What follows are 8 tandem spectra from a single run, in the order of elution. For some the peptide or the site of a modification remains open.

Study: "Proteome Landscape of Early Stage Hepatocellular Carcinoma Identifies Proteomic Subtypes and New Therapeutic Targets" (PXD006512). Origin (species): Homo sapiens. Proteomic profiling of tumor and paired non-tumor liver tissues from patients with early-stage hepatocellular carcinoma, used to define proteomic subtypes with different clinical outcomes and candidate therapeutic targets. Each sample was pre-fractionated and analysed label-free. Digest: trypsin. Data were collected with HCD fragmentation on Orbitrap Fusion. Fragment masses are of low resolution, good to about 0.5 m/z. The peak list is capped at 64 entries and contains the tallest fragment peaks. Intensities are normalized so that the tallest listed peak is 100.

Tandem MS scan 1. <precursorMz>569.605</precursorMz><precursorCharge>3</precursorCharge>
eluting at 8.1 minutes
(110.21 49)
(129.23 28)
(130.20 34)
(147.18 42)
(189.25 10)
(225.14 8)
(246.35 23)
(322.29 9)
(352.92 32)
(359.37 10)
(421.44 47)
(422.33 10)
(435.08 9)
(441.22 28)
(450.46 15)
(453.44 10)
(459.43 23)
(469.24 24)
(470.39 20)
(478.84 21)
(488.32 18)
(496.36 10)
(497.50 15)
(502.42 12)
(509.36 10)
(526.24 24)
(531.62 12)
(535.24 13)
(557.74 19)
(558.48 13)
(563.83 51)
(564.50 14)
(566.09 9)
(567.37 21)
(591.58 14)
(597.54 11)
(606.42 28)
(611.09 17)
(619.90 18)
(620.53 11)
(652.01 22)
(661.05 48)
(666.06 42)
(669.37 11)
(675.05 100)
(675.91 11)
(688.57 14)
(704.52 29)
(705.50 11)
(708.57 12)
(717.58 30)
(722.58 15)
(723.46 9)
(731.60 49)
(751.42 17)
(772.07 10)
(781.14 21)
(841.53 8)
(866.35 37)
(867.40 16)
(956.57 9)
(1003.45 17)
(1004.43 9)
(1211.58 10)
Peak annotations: y1 +K at 147.18, y2 +V at 246.35, y3 +L at 359.37, y4 +H at 496.36, y5 +A at 567.37, y6 +H at 704.52, y6++ at 352.92, y7 +H at 841.53, y7++ at 421.44, y8 +N[Deamidated] at 956.57, y8++ at 478.84, y10++ +PQ at 591.58, y11++ +G at 619.90, y12++ +H at 688.57, y14+++ +TD at 531.62, b4 at 469.24, b5 +G at 526.24, b7 +PQ at 751.42, b8 +N[Deamidated] at 866.35, b9 +H at 1003.45, b9++ at 502.42, b11 +HA at 1211.58, b11++ at 606.42, b12++ +H at 675.05, b13++ +L at 731.60, b14++ +V at 781.14, b11-H2O++ at 597.54, b12-H2O++ at 666.06, b13-H2O++ at 722.58, b14-H2O++ at 772.07, a4 at 441.22, precursor-H2O+++ at 563.83, immonium H at 110.21, y6 isotope at 705.50, b8 isotope at 867.40, b9 isotope at 1004.43
Call: DTDHGPQN[Deamidated]HHAHLVK (confidence 99%)
Modified residues: deamidation on N8
Intensity explained: 66%
Cleavages seen: 12 of 14
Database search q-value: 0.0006
Residues the ladder does not order: T2-D3, P6-Q7

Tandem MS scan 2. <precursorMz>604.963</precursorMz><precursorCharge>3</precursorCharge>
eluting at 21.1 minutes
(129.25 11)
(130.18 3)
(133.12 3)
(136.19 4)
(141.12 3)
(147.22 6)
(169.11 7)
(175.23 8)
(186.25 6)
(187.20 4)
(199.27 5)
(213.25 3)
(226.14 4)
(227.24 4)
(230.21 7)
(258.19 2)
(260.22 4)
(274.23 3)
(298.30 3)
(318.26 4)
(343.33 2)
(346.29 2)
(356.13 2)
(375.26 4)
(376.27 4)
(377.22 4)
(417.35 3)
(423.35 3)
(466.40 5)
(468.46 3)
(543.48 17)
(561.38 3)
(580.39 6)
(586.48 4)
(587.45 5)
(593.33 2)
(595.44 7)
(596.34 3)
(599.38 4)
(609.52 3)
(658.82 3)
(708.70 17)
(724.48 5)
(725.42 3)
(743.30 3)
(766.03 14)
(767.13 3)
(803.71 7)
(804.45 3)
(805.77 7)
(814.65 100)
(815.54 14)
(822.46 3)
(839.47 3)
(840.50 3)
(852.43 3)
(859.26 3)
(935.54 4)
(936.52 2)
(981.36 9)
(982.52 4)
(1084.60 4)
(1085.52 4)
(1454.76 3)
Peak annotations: y1 +R at 175.23, y3 +YK at 466.40, y4 +E at 595.44, y4++ at 298.30, y5 +E at 724.48, y6 +D at 839.47, y9++ +VKE[Cation:Na] at 609.52, y11++ +VV at 708.70, y12++ +D at 766.03, y13++ +P at 814.65, y13+++ at 543.48, b2 +GQ at 186.25, y6-NH3 at 822.46, immonium Y at 136.19
Call: GQPDVVVKEDEEYKR with a sodium ion in place of a proton (+21.982 Da) (unlocalised) (confidence 90%)

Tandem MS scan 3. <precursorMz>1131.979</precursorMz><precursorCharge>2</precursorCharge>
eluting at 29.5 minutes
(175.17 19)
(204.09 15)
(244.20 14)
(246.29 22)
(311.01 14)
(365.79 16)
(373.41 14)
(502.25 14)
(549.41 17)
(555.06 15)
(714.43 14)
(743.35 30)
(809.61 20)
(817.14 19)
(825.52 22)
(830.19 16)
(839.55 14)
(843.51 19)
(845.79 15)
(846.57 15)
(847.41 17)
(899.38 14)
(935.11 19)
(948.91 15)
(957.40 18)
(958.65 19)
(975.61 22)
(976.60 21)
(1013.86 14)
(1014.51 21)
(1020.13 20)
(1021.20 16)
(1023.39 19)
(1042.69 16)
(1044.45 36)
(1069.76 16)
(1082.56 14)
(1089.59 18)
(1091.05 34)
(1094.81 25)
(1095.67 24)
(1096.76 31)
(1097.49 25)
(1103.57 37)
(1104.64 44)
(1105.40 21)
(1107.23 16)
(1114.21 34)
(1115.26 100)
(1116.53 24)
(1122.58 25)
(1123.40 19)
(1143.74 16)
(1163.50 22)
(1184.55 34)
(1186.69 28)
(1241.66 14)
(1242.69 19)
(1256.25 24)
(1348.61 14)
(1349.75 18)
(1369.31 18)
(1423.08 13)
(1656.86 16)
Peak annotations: y1 +R at 175.17, y2 +A at 246.29, y5 +STD at 549.41, y6 +H[Carbamidomethyl] at 743.35, y8 +VG at 899.38, y9 +D at 1014.51, y10 +E at 1143.74, b3-H2O at 311.01, b11-NH3 at 1103.57
Call: EQAGGDATENFEDVGH[Carbamidomethyl]STDAR (confidence 35%)

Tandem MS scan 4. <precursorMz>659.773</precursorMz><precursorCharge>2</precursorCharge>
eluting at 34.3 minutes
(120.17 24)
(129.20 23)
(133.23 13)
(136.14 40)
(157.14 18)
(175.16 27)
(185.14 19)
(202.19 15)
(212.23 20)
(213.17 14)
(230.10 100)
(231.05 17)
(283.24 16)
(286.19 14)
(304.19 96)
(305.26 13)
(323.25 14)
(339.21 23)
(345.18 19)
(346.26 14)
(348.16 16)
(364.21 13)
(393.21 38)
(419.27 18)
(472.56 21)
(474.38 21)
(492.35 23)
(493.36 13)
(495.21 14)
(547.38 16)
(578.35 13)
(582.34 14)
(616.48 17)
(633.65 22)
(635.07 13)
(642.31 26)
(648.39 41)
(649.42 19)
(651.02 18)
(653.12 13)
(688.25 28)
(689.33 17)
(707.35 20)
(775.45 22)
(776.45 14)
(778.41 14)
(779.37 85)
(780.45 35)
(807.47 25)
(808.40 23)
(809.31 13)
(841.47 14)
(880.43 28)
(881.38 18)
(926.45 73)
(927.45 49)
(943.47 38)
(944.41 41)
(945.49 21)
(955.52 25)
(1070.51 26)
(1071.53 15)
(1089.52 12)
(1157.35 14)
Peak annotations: y1 +R at 175.16, y2 +E at 304.19, y3 +N[Deamidated] at 419.27, y4 +Q at 547.38, y5 +T at 648.39, y6 +M at 779.37, y7 +F at 926.45, y8 +Y at 1089.52, b2 +DN at 230.10, b3 +Y at 393.21, y1-H2O at 157.14, y2-H2O at 286.19, a2 at 202.19, precursor-H2O++ at 651.02, immonium F at 120.17, immonium Y at 136.14, y5 isotope at 649.42, y6 isotope at 780.45, y7 isotope at 927.45
Call: DNYFMTQN[Deamidated]ER (confidence 99%)
Modified residues: deamidation on N8
Intensity explained: 46%
Cleavages seen: 8 of 9
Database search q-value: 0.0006
Residues the ladder does not order: D1-N2

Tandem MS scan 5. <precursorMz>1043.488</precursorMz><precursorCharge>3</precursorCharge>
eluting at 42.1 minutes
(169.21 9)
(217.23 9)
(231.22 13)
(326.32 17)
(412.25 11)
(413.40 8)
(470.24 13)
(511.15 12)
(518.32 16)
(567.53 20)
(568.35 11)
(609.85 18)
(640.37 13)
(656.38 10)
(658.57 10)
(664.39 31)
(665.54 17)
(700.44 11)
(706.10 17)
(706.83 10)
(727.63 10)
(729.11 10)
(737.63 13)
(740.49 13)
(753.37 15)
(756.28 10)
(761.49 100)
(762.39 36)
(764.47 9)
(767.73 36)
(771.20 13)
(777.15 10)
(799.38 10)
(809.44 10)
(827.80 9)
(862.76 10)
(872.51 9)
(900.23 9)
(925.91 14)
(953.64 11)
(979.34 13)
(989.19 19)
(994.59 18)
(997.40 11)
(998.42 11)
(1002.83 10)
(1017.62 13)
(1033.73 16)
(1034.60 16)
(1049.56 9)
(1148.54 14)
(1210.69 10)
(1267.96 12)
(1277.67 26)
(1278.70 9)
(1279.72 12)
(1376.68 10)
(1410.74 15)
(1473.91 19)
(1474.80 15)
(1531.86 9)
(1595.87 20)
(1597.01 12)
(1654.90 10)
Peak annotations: y4 at 470.24, y5 +P at 567.53, y6 +P at 664.39, y7 +P at 761.49, y10 +GSQ at 1033.73, y11 +D at 1148.54, y12 +E at 1277.67, y13 +V at 1376.68, y14 +P at 1473.91, y14++ at 737.63, b6 at 656.38, b9 +VEL at 997.40, b15 at 1654.90, b15++ at 827.80, b17++ +PV at 925.91, y8-NH3 at 872.51, a2 at 217.23, y6 isotope at 665.54, y7 isotope at 762.39, y12 isotope at 1278.70, y14 isotope at 1474.80
Call: DEPGEQVELKEEAEAPVEDGSQPPPPEPK isolated at M+1 (confidence 75%); else DEPGEQVELKEEAEAPVEDGSQ[Deamidated]PPPPEPK (confidence 5%)
Deamidation and a 13C precursor both add about 1 Da.

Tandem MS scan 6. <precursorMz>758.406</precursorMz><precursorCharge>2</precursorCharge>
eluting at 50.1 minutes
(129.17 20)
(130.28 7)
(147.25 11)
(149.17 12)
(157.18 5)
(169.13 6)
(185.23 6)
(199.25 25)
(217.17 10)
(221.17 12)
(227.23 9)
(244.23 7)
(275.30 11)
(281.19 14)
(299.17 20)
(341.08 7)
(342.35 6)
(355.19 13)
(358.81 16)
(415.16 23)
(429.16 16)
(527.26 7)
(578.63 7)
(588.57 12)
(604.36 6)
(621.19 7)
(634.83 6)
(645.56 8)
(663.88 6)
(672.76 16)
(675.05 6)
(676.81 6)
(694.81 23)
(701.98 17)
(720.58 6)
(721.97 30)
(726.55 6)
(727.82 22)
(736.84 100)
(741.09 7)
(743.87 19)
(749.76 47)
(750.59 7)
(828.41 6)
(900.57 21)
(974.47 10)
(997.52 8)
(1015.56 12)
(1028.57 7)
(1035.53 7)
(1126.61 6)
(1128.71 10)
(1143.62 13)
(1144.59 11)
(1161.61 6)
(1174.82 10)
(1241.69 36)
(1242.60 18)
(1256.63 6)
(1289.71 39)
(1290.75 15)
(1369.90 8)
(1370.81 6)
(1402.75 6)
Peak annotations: y1 +K at 147.25, y2 +K at 275.30, y8 at 974.47, y10 +SL at 1174.82, y11 +D at 1289.71, y11++ at 645.56, y12 +I at 1402.75, y12++ at 701.98, b2 +II at 227.23, b3 +D at 342.35, b4 +S at 429.16, b11 at 1241.69, b12 +K at 1369.90, y1-H2O at 129.17, a2 at 199.25, precursor-H2O++ at 749.76, b11 isotope at 1242.60, y11 isotope at 1290.75, b12 isotope at 1370.81
Call: IIDSLFNTVTDKK with a sodium ion in place of a proton (+21.982 Da); the site is not settled (confidence 90%)

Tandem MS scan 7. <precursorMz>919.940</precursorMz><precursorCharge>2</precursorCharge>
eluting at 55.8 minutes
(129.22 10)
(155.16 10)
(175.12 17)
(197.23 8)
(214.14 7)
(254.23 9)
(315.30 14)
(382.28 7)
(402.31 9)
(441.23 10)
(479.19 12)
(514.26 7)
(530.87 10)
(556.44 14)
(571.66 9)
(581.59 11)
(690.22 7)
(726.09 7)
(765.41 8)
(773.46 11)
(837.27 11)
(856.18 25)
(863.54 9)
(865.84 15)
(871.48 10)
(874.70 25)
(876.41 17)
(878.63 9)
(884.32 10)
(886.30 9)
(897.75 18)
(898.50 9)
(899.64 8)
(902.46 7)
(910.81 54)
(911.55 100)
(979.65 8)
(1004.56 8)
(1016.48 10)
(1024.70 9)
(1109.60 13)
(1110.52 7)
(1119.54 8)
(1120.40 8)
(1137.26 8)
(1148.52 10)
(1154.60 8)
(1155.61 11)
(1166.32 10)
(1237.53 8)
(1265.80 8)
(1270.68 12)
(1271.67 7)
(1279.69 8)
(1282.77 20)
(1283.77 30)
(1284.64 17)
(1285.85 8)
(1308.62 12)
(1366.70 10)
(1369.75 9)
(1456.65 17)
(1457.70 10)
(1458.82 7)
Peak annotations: none made
Call: no reliable match

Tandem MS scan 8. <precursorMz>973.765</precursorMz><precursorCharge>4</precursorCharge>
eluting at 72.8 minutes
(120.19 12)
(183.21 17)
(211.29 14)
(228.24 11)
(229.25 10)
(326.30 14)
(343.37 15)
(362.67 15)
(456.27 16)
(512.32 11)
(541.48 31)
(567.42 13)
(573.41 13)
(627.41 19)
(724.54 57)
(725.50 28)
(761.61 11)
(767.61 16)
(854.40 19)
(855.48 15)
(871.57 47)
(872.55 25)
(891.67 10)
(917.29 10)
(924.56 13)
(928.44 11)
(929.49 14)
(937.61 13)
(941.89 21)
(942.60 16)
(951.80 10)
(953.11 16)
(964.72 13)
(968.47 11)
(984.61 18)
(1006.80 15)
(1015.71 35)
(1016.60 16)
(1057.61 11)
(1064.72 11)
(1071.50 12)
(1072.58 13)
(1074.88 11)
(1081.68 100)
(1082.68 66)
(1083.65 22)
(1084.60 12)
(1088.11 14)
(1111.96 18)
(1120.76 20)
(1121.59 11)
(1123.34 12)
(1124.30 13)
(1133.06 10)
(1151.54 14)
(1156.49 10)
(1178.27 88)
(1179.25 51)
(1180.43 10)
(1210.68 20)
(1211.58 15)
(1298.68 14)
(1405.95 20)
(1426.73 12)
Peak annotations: y5 at 627.41, y6 +P at 724.54, y7 +F at 871.57, y8 +I at 984.61, y9 +P at 1081.68, y9++ at 541.48, y10 +E at 1210.68, b8 at 854.40, b11 +PSL at 1151.54, b12 +F at 1298.68, b13 +K at 1426.73, b16++ +PEE at 891.67, b18++ +FT at 1015.71, b20++ +PL at 1120.76, b21++ +D at 1178.27, b25++ at 1405.95, y4-H2O at 512.32, b5 or b11-H2O++ at 567.42, immonium F at 120.19, y6 isotope at 725.50, y7 isotope at 872.55, y9 isotope at 1082.68, y10 isotope at 1211.58
Call: KDHSVSLSPSLFKPEEFTPLDPTQEPIFPPELLR isolated at M+1 (confidence 99%)
Modified residues: none
Intensity explained: 54%
Cleavages seen: 14 of 33
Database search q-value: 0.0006
Residues the ladder does not order: K1-S8, P9-L11, P14-E16, F17-T18, P19-L20, P22-Q24, P30-R34